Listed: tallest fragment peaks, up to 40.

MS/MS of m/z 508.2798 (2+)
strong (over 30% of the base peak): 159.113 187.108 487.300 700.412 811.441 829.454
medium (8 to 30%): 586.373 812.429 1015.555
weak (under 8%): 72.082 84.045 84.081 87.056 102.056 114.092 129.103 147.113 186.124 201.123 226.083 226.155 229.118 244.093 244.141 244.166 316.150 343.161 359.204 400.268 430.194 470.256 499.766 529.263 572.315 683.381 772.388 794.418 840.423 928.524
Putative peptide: SVENVSRPK
Assignment confidence: very strong, 99%
Formula: C42H74N14O15
Error: -0.7 ppm
Explained intensity: 96%
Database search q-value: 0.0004
Source protein: Pyruvate carboxylase (SMACR_05967, A0A8S8ZUM7)
Order not fixed by the main ion series: none
Annotation:
159.113 → a2
829.454 → y7
187.108 → b2
700.412 → y6
487.300 → y4
811.441 → y7-H2O
1015.555 → prec
586.373 → y5
812.429 → y7-NH3
72.082 → imm. V
244.166 → y2
244.093 → EN internal
102.056 → imm. E
316.150 → b3
226.083 → EN-H2O internal
400.268 → y3
683.381 → y6-NH3
430.194 → b4
129.103 → y1-H2O
928.524 → y8
84.081 → imm. K-NH3
87.056 → imm. N
84.045 → imm. E-H2O
147.113 → y1
244.141 → SR internal
499.766 → prec-NH3^2
201.123 → VE-CO internal
229.118 → VE internal
529.263 → b5
226.155 → y2-H2O
343.161 → VEN internal

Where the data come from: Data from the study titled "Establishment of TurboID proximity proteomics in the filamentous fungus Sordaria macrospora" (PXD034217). The sample is from Sordaria macrospora. Proteolysis was carried out with trypsin. The peptides were measured on Q Exactive HF. Note that fragments of known charge are reported as if singly charged.